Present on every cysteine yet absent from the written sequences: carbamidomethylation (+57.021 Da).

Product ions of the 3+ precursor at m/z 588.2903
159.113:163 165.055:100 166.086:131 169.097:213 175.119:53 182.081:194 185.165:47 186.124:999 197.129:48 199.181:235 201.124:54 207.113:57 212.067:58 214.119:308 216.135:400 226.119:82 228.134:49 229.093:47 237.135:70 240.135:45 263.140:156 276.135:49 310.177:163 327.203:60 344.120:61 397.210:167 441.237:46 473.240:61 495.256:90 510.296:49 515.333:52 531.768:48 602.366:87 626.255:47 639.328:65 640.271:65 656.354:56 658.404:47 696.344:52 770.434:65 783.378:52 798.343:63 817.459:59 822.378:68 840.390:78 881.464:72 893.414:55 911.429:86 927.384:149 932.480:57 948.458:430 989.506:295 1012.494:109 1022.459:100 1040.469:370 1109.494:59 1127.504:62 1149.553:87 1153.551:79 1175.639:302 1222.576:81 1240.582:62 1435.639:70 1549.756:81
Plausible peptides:
* NVITADHSNTAEISKY	0.99
Modified residues: none
Monoisotopic mass: 1761.8533 Da
Mass error: -2.4 ppm
Bond coverage: 9 of 15
Organism: Caenorhabditis elegans
Neutral mass: 1761.849 Da
Residues the ladder does not order: N1-V2, T4-D6, S8-A11
Ion assignments:
186.124: a2
214.119: b2
182.081: y1
397.210: y3
310.177: y2
1012.494: y9
1149.553: y10
1549.756: y14
639.328: y5
327.203: b3
510.296: y4

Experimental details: The sample material stems from Caenorhabditis elegans. Sample conditions: strain: syp-4::ha(ie29); gfp::cosa-1(meIs8); genotype: HA-tagged SYP-4, GFP-tagged COSA-1; material: meiotic nuclei from germline; time: young adult (48 hours after L1); medium: peptone-enriched nematode growth medium with E. coli OP50; treatment: bait: anti-HA antibody (SYP-4::HA); extract: anti-HA immunoprecipitation, in-gel digestion. The digest was prepared with chymotrypsin.